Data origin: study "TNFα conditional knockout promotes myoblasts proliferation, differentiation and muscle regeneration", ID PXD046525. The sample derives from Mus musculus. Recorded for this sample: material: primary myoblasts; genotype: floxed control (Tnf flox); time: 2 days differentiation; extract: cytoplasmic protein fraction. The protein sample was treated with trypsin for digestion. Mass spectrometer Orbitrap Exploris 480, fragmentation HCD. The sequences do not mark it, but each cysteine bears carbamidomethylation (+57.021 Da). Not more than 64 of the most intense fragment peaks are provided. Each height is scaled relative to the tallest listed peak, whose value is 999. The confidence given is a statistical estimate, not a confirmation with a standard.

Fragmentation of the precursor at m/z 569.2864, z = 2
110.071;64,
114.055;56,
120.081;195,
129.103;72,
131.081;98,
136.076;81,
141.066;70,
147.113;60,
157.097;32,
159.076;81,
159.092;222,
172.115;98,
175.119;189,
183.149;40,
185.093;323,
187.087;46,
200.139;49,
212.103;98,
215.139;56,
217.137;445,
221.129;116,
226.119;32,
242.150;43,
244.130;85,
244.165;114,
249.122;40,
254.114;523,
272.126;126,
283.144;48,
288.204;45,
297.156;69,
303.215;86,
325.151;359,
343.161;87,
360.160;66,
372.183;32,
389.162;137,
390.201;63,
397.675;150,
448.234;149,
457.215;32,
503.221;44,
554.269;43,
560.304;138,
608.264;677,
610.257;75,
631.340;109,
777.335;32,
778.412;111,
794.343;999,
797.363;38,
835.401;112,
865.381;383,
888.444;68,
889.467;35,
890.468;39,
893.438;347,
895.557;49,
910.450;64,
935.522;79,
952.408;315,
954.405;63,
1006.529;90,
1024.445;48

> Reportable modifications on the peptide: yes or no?
Nope.

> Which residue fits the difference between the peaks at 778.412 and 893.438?
That is a gap of 115.026, so it matches aspartate (D) (residue mass 115.027).

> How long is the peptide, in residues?
10 residues long.

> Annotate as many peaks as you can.
120.081	imm F
129.103	y1-H2O
147.113	y1
217.137	a2
244.130	y2-H2O
360.160	b3
372.183	y3-H2O
390.201	y3
560.304	y5
631.340	y6
778.412	y7
893.438	y8
1006.529	y9

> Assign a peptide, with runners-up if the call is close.
MLDFAGLQDK - 0.99

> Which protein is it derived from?
Catechol O-methyltransferase (Comt, O88587), residues 145 to 154.